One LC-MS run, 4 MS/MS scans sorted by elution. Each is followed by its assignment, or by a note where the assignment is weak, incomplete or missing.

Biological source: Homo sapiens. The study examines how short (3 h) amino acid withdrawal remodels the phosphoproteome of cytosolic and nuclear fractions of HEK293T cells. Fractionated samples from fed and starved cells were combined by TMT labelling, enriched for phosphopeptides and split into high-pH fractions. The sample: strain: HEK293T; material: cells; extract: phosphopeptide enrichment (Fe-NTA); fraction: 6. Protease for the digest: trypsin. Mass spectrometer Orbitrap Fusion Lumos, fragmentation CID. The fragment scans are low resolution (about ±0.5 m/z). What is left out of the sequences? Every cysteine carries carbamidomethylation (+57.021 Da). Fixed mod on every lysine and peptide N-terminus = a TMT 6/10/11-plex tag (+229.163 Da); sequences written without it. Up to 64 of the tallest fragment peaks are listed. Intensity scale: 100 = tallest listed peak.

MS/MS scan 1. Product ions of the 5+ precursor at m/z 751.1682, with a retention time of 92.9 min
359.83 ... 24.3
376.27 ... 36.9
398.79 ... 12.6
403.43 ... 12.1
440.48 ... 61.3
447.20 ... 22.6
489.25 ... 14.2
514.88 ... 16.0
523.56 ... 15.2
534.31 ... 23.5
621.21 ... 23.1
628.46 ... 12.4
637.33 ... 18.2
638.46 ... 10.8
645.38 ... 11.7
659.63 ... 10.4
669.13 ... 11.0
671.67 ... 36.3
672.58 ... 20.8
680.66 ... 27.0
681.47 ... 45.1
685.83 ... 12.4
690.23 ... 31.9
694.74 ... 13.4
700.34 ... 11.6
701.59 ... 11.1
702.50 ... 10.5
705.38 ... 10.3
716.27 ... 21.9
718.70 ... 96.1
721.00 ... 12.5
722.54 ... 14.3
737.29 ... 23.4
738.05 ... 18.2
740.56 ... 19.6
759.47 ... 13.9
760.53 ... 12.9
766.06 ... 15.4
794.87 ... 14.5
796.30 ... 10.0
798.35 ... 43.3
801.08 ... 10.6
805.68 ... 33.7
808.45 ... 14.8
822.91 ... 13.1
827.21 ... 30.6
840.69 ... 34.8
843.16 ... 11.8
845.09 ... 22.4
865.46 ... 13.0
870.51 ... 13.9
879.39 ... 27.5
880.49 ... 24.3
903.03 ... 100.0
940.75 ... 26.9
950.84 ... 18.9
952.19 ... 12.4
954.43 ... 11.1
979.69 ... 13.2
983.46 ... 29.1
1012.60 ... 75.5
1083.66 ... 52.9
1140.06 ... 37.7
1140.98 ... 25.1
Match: HSVTAAT[+79.9663]PPPS[+79.9663]PTSGESGDLLSNLLQSPSSAK [unlikely, 35%]; alternatively HS[+79.9663]VTAATPPPS[+79.9663]PTSGESGDLLSNLLQSPSSAK [unlikely, 10%]; alternatively HSVTAATPPPSPTSGES[+79.9663]GDLLSNLLQS[+79.9663]PSSAK [unlikely, 5%]; alternatively HSVTAATPPPSPTSGESGDLLS[+79.9663]NLLQS[+79.9663]PSSAK [unlikely, 5%]
Ions assigned (best match):
359.83 ... 24.3 "y5^2"
376.27 ... 36.9 "y1"
398.79 ... 12.6 "b6^2"
403.43 ... 12.1 "y6^2"
440.48 ... 61.3 "b7-H3PO4^2"
447.20 ... 22.6 "y2"
489.25 ... 14.2 "b7^2 or b8-H3PO4^2"
514.88 ... 16.0 "?"
523.56 ... 15.2 "?"
534.31 ... 23.5 "y3"
621.21 ... 23.1 "y4"
628.46 ... 12.4 "?"
637.33 ... 18.2 "?"
638.46 ... 10.8 "?"
645.38 ... 11.7 "?"
659.63 ... 10.4 "?"
669.13 ... 11.0 "?"
671.67 ... 36.3 "?"
672.58 ... 20.8 "?"
680.66 ... 27.0 "?"
681.47 ... 45.1 "?"
685.83 ... 12.4 "?"
690.23 ... 31.9 "?"
694.74 ... 13.4 "?"
700.34 ... 11.6 "?"
701.59 ... 11.1 "?"
702.50 ... 10.5 "?"
705.38 ... 10.3 "?"
716.27 ... 21.9 "?"
718.70 ... 96.1 "y5 or b11^2"
721.00 ... 12.5 "?"
722.54 ... 14.3 "?"
737.29 ... 23.4 "?"
738.05 ... 18.2 "?"
740.56 ... 19.6 "?"
759.47 ... 13.9 "?"
760.53 ... 12.9 "?"
766.06 ... 15.4 "?"
794.87 ... 14.5 "?"
796.30 ... 10.0 "b6"
798.35 ... 43.3 "?"
801.08 ... 10.6 "?"
805.68 ... 33.7 "y6"
808.45 ... 14.8 "?"
822.91 ... 13.1 "?"
827.21 ... 30.6 "?"
840.69 ... 34.8 "b15-H3PO4^2"
843.16 ... 11.8 "?"
845.09 ... 22.4 "?"
865.46 ... 13.0 "?"
870.51 ... 13.9 "?"
879.39 ... 27.5 "b7-H3PO4"
880.49 ... 24.3 "?"
903.03 ... 100.0 "?"
940.75 ... 26.9 "?"
950.84 ... 18.9 "?"
952.19 ... 12.4 "?"
954.43 ... 11.1 "?"
979.69 ... 13.2 "?"
983.46 ... 29.1 "?"
1012.60 ... 75.5 "?"
1083.66 ... 52.9 "b19^2"
1140.06 ... 37.7 "b20^2"
1140.98 ... 25.1 "?"

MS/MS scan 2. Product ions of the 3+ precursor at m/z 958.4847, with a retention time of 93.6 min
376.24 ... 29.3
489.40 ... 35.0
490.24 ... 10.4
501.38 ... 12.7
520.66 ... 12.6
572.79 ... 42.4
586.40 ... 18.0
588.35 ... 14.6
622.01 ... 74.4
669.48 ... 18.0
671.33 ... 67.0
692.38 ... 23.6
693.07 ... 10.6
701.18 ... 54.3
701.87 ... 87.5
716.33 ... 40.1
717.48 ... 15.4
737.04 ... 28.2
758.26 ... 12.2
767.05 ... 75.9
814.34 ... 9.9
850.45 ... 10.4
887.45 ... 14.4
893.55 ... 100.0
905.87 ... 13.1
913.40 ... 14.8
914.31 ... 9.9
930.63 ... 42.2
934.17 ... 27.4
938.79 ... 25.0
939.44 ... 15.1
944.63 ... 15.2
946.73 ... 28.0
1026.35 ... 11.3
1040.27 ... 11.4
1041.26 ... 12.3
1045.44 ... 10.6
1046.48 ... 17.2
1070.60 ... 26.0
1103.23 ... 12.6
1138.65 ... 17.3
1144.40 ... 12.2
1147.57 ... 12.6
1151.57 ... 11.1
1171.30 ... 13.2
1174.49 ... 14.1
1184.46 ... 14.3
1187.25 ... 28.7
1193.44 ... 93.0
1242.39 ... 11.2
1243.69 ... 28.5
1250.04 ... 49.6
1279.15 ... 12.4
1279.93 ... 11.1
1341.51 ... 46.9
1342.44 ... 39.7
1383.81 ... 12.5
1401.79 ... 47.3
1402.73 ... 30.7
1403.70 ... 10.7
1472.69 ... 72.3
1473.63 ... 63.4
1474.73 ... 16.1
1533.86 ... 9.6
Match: STSDGS[+79.9663]PVMAVMPGTTDTIQVLK [possible, 60%]; alternatively S[+79.9663]TSDGSPVMAVMPGTTDTIQVLK [unlikely, 20%]; alternatively STS[+79.9663]DGSPVMAVMPGTTDTIQVLK [unlikely, 10%]; alternatively ST[+79.9663]SDGSPVMAVMPGTTDTIQVLK [unlikely, 5%]
Protein match: Endoribonuclease Dicer (DICER1, Q9UPY3) | Residues: 1250-1272
Ions assigned (best match):
376.24 ... 29.3 "y1"
489.40 ... 35.0 "y2"
490.24 ... 10.4 "y2 isotope"
501.38 ... 12.7 "?"
520.66 ... 12.6 "?"
572.79 ... 42.4 "?"
586.40 ... 18.0 "?"
588.35 ... 14.6 "y3"
622.01 ... 74.4 "?"
669.48 ... 18.0 "?"
671.33 ... 67.0 "b11^2"
692.38 ... 23.6 "?"
693.07 ... 10.6 "?"
701.18 ... 54.3 "?"
701.87 ... 87.5 "y11^2"
716.33 ... 40.1 "y4"
717.48 ... 15.4 "y4 isotope"
737.04 ... 28.2 "b12^2"
758.26 ... 12.2 "?"
767.05 ... 75.9 "y12^2"
814.34 ... 9.9 "b14^2"
850.45 ... 10.4 "?"
887.45 ... 14.4 "?"
893.55 ... 100.0 "?"
905.87 ... 13.1 "b16-H2O^2"
913.40 ... 14.8 "a7 or y6-NH3"
914.31 ... 9.9 "?"
930.63 ... 42.2 "y6"
934.17 ... 27.4 "?"
938.79 ... 25.0 "?"
939.44 ... 15.1 "?"
944.63 ... 15.2 "?"
946.73 ... 28.0 "?"
1026.35 ... 11.3 "?"
1040.27 ... 11.4 "b8"
1041.26 ... 12.3 "?"
1045.44 ... 10.6 "y7"
1046.48 ... 17.2 "?"
1070.60 ... 26.0 "b19-H2O^2"
1103.23 ... 12.6 "?"
1138.65 ... 17.3 "?"
1144.40 ... 12.2 "b10-H3PO4 or b21-H3PO4^2"
1147.57 ... 12.6 "?"
1151.57 ... 11.1 "?"
1171.30 ... 13.2 "b9"
1174.49 ... 14.1 "?"
1184.46 ... 14.3 "?"
1187.25 ... 28.7 "?"
1193.44 ... 93.0 "b21^2"
1242.39 ... 11.2 "b10"
1243.69 ... 28.5 "?"
1250.04 ... 49.6 "b22^2"
1279.15 ... 12.4 "y22^2"
1279.93 ... 11.1 "?"
1341.51 ... 46.9 "b11"
1342.44 ... 39.7 "b11 isotope"
1383.81 ... 12.5 "?"
1401.79 ... 47.3 "y11"
1402.73 ... 30.7 "y11 isotope"
1403.70 ... 10.7 "?"
1472.69 ... 72.3 "b12"
1473.63 ... 63.4 "b12 isotope"
1474.73 ... 16.1 "?"
1533.86 ... 9.6 "?"

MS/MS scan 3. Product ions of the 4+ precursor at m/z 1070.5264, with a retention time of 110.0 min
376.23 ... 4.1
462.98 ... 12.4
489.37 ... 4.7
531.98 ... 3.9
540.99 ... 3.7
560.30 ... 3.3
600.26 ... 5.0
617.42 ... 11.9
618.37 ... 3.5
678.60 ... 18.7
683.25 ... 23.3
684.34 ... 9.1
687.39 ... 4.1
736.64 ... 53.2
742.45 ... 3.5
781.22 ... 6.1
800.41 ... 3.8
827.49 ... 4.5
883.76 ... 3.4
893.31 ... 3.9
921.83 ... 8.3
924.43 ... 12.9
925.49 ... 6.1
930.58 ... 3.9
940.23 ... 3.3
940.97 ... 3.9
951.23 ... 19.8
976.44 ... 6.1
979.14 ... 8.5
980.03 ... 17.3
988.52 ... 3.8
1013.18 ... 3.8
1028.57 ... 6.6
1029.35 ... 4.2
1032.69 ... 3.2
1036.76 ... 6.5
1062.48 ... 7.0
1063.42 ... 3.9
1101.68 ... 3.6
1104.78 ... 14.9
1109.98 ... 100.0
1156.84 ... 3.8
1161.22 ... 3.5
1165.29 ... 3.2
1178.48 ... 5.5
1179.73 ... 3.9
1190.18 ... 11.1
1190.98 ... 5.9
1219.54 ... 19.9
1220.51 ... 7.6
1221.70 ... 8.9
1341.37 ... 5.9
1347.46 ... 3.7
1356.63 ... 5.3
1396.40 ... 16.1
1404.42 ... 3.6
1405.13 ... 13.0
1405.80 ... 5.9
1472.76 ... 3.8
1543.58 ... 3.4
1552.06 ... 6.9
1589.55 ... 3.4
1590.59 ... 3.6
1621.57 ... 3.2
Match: EGALT[+79.9663]PPPFPSSFELAQENGPGM[+15.9949]QPPVSS[+79.9663]PPLGALK [possible, 60%]; alternatively EGALT[+79.9663]PPPFPSSFELAQENGPGM[+15.9949]QPPVS[+79.9663]SPPLGALK [unlikely, 15%]; alternatively EGALTPPPFPSS[+79.9663]FELAQENGPGM[+15.9949]QPPVSS[+79.9663]PPLGALK [unlikely, 10%]; alternatively EGALTPPPFPS[+79.9663]SFELAQENGPGM[+15.9949]QPPVSS[+79.9663]PPLGALK [unlikely, 10%]
Protein match: Zinc finger protein 687 (ZNF687, Q8N1G0) | Residues: 187-222
Ions assigned (best match):
376.23 ... 4.1 "y1"
462.98 ... 12.4 "y7^2"
489.37 ... 4.7 "y2"
531.98 ... 3.9 "?"
540.99 ... 3.7 "y9-H3PO4^2"
560.30 ... 3.3 "y3"
600.26 ... 5.0 "b4"
617.42 ... 11.9 "y4"
618.37 ... 3.5 "y4 isotope"
678.60 ... 18.7 "?"
683.25 ... 23.3 "b5-H3PO4"
684.34 ... 9.1 "b5-H3PO4 isotope"
687.39 ... 4.1 "y12-H3PO4^2"
736.64 ... 53.2 "y12^2"
742.45 ... 3.5 "?"
781.22 ... 6.1 "b5"
800.41 ... 3.8 "y13^2"
827.49 ... 4.5 "y6"
883.76 ... 3.4 "?"
893.31 ... 3.9 "?"
921.83 ... 8.3 "?"
924.43 ... 12.9 "y7"
925.49 ... 6.1 "y7 isotope"
930.58 ... 3.9 "y17-H3PO4^2"
940.23 ... 3.3 "?"
940.97 ... 3.9 "?"
951.23 ... 19.8 "y16^2"
976.44 ... 6.1 "?"
979.14 ... 8.5 "?"
980.03 ... 17.3 "?"
988.52 ... 3.8 "?"
1013.18 ... 3.8 "?"
1028.57 ... 6.6 "?"
1029.35 ... 4.2 "?"
1032.69 ... 3.2 "?"
1036.76 ... 6.5 "?"
1062.48 ... 7.0 "?"
1063.42 ... 3.9 "?"
1101.68 ... 3.6 "?"
1104.78 ... 14.9 "b18^2"
1109.98 ... 100.0 "?"
1156.84 ... 3.8 "?"
1161.22 ... 3.5 "?"
1165.29 ... 3.2 "y20^2"
1178.48 ... 5.5 "y9"
1179.73 ... 3.9 "y10-H3PO4"
1190.18 ... 11.1 "b20^2"
1190.98 ... 5.9 "?"
1219.54 ... 19.9 "b9"
1220.51 ... 7.6 "b9 isotope"
1221.70 ... 8.9 "?"
1341.37 ... 5.9 "?"
1347.46 ... 3.7 "?"
1356.63 ... 5.3 "y11-H2O"
1396.40 ... 16.1 "?"
1404.42 ... 3.6 "?"
1405.13 ... 13.0 "b24^2"
1405.80 ... 5.9 "?"
1472.76 ... 3.8 "?"
1543.58 ... 3.4 "?"
1552.06 ... 6.9 "?"
1589.55 ... 3.4 "?"
1590.59 ... 3.6 "?"
1621.57 ... 3.2 "?"

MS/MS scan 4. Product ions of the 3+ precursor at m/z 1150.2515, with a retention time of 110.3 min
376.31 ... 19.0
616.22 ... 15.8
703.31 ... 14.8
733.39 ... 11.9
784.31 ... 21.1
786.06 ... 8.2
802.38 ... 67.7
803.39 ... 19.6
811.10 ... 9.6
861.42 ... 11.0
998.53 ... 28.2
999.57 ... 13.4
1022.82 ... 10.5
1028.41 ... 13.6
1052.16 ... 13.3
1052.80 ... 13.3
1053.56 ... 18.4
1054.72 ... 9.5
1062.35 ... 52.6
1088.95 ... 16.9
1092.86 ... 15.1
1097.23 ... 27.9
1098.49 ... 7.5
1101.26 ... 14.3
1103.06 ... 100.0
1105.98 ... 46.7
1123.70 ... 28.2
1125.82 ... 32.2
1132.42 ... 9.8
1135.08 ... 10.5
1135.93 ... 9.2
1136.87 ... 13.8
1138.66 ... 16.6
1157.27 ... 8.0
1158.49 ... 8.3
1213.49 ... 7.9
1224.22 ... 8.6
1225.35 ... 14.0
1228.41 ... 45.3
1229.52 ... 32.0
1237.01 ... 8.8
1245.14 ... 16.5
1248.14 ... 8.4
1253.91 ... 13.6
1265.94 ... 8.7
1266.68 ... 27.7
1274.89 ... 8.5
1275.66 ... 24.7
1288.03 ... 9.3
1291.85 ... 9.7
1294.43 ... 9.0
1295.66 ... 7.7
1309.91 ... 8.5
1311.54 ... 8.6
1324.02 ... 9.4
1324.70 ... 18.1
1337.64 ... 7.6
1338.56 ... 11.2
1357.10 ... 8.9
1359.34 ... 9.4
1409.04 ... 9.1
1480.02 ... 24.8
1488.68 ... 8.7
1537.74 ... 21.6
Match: WAESVPEEAPGFSNT[+79.9663]SLIILHQLEDK [possible, 40%]; alternatively WAESVPEEAPGFSNTS[+79.9663]LIILHQLEDK [unlikely, 35%]; alternatively WAESVPEEAPGFS[+79.9663]NTSLIILHQLEDK [unlikely, 25%]
Protein match: Nuclear pore complex protein Nup133 (NUP133, Q8WUM0) | Residues: 579-604
Ions assigned (best match):
376.31 ... 19.0 "y1"
616.22 ... 15.8 "b3"
703.31 ... 14.8 "b4"
733.39 ... 11.9 "y4"
784.31 ... 21.1 "b5-H2O"
786.06 ... 8.2 "?"
802.38 ... 67.7 "b5"
803.39 ... 19.6 "b5 isotope"
811.10 ... 9.6 "y12-H3PO4^2"
861.42 ... 11.0 "y5"
998.53 ... 28.2 "y6"
999.57 ... 13.4 "y6 isotope"
1022.82 ... 10.5 "?"
1028.41 ... 13.6 "b7"
1052.16 ... 13.3 "?"
1052.80 ... 13.3 "?"
1053.56 ... 18.4 "?"
1054.72 ... 9.5 "?"
1062.35 ... 52.6 "y16^2"
1088.95 ... 16.9 "?"
1092.86 ... 15.1 "?"
1097.23 ... 27.9 "?"
1098.49 ... 7.5 "?"
1101.26 ... 14.3 "?"
1103.06 ... 100.0 "?"
1105.98 ... 46.7 "?"
1123.70 ... 28.2 "?"
1125.82 ... 32.2 "?"
1132.42 ... 9.8 "?"
1135.08 ... 10.5 "?"
1135.93 ... 9.2 "?"
1136.87 ... 13.8 "?"
1138.66 ... 16.6 "?"
1157.27 ... 8.0 "b8"
1158.49 ... 8.3 "?"
1213.49 ... 7.9 "?"
1224.22 ... 8.6 "?"
1225.35 ... 14.0 "?"
1228.41 ... 45.3 "b9"
1229.52 ... 32.0 "b9 isotope"
1237.01 ... 8.8 "?"
1245.14 ... 16.5 "?"
1248.14 ... 8.4 "?"
1253.91 ... 13.6 "?"
1265.94 ... 8.7 "?"
1266.68 ... 27.7 "?"
1274.89 ... 8.5 "?"
1275.66 ... 24.7 "y20^2"
1288.03 ... 9.3 "?"
1291.85 ... 9.7 "?"
1294.43 ... 9.0 "?"
1295.66 ... 7.7 "?"
1309.91 ... 8.5 "b22-H3PO4^2"
1311.54 ... 8.6 "?"
1324.02 ... 9.4 "y21^2"
1324.70 ... 18.1 "?"
1337.64 ... 7.6 "y9"
1338.56 ... 11.2 "?"
1357.10 ... 8.9 "?"
1359.34 ... 9.4 "?"
1409.04 ... 9.1 "?"
1480.02 ... 24.8 "b24^2"
1488.68 ... 8.7 "?"
1537.74 ... 21.6 "?"